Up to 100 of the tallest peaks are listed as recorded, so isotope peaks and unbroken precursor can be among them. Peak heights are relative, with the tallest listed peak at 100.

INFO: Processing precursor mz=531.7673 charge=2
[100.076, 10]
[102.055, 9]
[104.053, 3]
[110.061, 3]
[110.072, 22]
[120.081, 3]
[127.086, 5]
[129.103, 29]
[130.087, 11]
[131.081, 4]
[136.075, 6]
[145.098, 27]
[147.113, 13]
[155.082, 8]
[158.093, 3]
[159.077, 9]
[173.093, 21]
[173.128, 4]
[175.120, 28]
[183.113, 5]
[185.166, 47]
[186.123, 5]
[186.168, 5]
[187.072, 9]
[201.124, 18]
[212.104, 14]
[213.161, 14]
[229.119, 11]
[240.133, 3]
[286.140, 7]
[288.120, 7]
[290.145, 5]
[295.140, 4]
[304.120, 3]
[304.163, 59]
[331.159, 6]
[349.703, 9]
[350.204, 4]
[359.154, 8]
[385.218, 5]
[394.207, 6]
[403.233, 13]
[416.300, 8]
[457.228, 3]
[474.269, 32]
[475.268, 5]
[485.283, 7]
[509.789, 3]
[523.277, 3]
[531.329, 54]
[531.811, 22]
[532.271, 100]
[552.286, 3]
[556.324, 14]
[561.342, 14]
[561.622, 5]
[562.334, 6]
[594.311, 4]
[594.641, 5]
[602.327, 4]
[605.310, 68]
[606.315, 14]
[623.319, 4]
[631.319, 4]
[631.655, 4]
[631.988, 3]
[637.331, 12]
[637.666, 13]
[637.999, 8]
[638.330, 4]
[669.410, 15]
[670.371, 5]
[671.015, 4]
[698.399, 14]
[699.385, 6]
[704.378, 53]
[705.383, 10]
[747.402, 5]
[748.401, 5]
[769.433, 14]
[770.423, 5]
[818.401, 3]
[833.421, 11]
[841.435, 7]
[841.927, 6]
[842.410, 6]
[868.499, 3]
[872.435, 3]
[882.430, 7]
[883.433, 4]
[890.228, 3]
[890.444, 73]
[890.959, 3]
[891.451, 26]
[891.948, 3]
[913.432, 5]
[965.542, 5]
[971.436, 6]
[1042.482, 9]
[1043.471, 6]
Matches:
* ATGEVMAIDR | confident, 99%
Modifications: none
Molecular formula: C43H75N13O16S
Monoisotopic mass: 1061.5175 Da
Matched intensity: 37%
Bonds covered: 8 of 9
Residues the ladder does not order: A1-T2
Peak labels: [(175.120, "y1"), (290.145, "y2"), (403.233, "y3"), (474.269, "y4"), (605.310, "y5"), (704.378, "y6"), (833.421, "y7"), (890.444, "y8"), (173.093, "b2"), (359.154, "b4"), (158.093, "y1-NH3"), (385.218, "y3-H2O"), (872.435, "y8-H2O"), (155.082, "b2-H2O"), (212.104, "b3-H2O"), (145.098, "a2"), (286.140, "internal-GEV"), (288.120, "internal-TGE"), (102.055, "immonium E"), (104.053, "immonium M"), (475.268, "y4 isotope"), (606.315, "y5 isotope"), (705.383, "y6 isotope"), (891.451, "y8 isotope")]

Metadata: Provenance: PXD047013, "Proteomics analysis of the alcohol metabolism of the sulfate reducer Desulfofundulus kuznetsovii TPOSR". Organism(s): Desulfofundulus sp. TPOSR. Recorded for this sample: strain: TPOSR (DSM 110707); genome: GCF_011393055.1; material: cells; treatment: lactate (20 mM) as electron donor; time: mid-exponential phase. Digestion protease: trypsin. MS2 spectra: HCD, acquired on Orbitrap Exploris 480.